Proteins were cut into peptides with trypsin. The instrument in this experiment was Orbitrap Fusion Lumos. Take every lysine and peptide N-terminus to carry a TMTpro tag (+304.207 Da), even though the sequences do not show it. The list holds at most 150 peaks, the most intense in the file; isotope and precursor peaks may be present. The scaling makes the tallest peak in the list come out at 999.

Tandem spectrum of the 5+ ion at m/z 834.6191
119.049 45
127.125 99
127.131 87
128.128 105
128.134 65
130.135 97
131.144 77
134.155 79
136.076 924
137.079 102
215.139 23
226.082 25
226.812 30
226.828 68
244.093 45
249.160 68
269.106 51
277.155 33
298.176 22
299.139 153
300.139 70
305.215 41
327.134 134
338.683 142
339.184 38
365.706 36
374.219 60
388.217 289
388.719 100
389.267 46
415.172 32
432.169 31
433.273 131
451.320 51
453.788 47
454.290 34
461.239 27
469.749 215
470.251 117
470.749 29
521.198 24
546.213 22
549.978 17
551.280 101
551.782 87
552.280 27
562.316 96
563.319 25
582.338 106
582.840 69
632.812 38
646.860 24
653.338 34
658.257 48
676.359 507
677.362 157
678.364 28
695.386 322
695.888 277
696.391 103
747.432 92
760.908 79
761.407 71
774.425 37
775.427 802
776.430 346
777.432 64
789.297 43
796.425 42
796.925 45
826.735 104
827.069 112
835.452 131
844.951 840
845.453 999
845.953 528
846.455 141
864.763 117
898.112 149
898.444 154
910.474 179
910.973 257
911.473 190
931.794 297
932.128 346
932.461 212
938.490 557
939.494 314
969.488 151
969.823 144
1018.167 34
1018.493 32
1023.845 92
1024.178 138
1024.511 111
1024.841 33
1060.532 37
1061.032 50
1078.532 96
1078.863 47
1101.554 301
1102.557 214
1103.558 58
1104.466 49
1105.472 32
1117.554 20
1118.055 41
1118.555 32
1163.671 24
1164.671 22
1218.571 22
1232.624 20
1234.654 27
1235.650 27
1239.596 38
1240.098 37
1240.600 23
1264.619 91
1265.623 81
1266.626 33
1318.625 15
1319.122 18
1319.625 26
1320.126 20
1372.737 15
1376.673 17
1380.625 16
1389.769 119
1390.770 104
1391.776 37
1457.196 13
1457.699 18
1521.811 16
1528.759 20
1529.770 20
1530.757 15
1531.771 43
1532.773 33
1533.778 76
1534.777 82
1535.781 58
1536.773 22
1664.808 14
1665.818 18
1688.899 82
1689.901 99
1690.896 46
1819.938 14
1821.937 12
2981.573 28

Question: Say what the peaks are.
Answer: [(451.32, "y1 +K"), (389.27, "y4^2 +GIR"), (453.79, "y5^2 +E"), (1163.67, "y8 +GAE"), (582.34, "y8^2"), (646.86, "y9^2 +E"), (1389.77, "y10 +P"), (695.39, "y10^2"), (760.91, "y11^2 +M"), (796.43, "y12^2 +A"), (1688.90, "y13 +P"), (844.95, "y13^2"), (1819.94, "y14 +M"), (910.47, "y14^2"), (1060.53, "y16^2 +YH"), (1117.55, "y17^2 +N"), (433.27, "b1 +Q"), (562.32, "b2 +E"), (676.36, "b3 +N"), (775.43, "b4 +V"), (938.49, "b5 +Y"), (1101.55, "b6 +Y"), (1264.62, "b7 +Y"), (1372.74, "y10-17"), (747.43, "a4"), (215.14, "int(IT)"), (226.08, "int(EN-18)"), (244.09, "int(EN)"), (249.16, "int(YI-28)"), (269.11, "int(HM)"), (277.16, "int(YI)"), (299.14, "int(YY-28)"), (300.14, "int(MPA)"), (327.13, "int(YY)"), (415.17, "int(NYH)"), (432.17, "int(YHM)"), (521.20, "int(NENY)"), (546.21, "int(NYHM)"), (136.08, "immonium Y"), (305.22, "tag ion"), (127.13, "reporter ion"), (127.13, "reporter ion"), (128.13, "reporter ion"), (128.13, "reporter ion"), (130.14, "reporter ion"), (131.14, "reporter ion"), (134.16, "reporter ion"), (137.08, "immonium Y M+1"), (454.29, "y5^2 M+1"), (563.32, "b2 M+1"), (582.84, "y8^2 M+1"), (677.36, "b3 M+1"), (678.36, "b3 M+2"), (695.89, "y10^2 M+1"), (696.39, "y10^2 M+2"), (761.41, "y11^2 M+1"), (776.43, "b4 M+1"), (777.43, "b4 M+2"), (796.93, "y12^2 M+1"), (845.45, "y13^2 M+1"), (845.95, "y13^2 M+2"), (846.46, "y13^2 M+3"), (910.97, "y14^2 M+1"), (911.47, "y14^2 M+2"), (939.49, "b5 M+1"), (1061.03, "y16^2 M+1"), (1102.56, "b6 M+1"), (1103.56, "b6 M+2"), (1118.06, "y17^2 M+1"), (1118.56, "y17^2 M+2"), (1164.67, "y8 M+1"), (1265.62, "b7 M+1"), (1266.63, "b7 M+2"), (1390.77, "y10 M+1"), (1391.78, "y10 M+2"), (1689.90, "y13 M+1"), (1690.90, "y13 M+2")]

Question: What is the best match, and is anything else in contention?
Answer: QENVYYYITTLNENYHMPAMPEGAEEGIRK
Reliability: near certain, 99%
Runners-up: none found

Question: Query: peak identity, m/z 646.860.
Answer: m/z 646.860 is assigned as y9^2, that is, the last 9 residues (EGAEEGIRK), charge 2+.

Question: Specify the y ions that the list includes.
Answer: y1, y4, y5, y8, y9, y10, y11, y12, y13, y14, y16 and y17.

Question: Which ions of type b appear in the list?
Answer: b1, b2, b3, b4, b5, b6 and b7.